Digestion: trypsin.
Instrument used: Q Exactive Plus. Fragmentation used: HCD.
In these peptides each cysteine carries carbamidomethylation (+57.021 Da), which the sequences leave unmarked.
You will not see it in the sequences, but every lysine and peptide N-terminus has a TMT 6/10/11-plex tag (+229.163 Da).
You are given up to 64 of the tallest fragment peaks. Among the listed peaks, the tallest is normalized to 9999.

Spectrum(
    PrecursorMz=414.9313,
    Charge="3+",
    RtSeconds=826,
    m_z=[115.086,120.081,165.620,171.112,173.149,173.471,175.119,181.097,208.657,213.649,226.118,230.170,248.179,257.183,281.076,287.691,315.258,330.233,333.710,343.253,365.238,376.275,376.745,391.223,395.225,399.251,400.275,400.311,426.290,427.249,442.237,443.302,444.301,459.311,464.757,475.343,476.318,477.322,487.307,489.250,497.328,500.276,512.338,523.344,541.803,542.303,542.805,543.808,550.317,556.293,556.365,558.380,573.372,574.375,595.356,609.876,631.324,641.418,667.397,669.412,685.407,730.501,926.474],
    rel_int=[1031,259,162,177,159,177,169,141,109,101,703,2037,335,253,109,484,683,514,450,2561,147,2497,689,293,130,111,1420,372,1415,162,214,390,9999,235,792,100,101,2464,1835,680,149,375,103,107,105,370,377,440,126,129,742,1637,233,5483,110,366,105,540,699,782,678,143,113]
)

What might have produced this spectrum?
1) LTPQPTK (98%)

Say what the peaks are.
444.301 [b2], 574.375 [y3], 343.253 [b1], 376.275 [y1], 477.322 [y2], 230.170 [tag ion], 426.290 [b2-18], 669.412 [b4], 556.365 [y3-18], 226.118 [internal PQ], 315.258 [a1], 685.407 [y4-17], 641.418 [a4], 287.691 [y3^2], 459.311 [y2-18], 523.344 [b3-18]

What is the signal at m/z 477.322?
m/z 477.322 is identified as y2, representing the last 2 residues (TK), charge 1+.

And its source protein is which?
Eukaryotic translation initiation factor 2 subunit alpha (CTHT_0032740, G0S597, Chaetomium thermophilum), residues 177 to 183.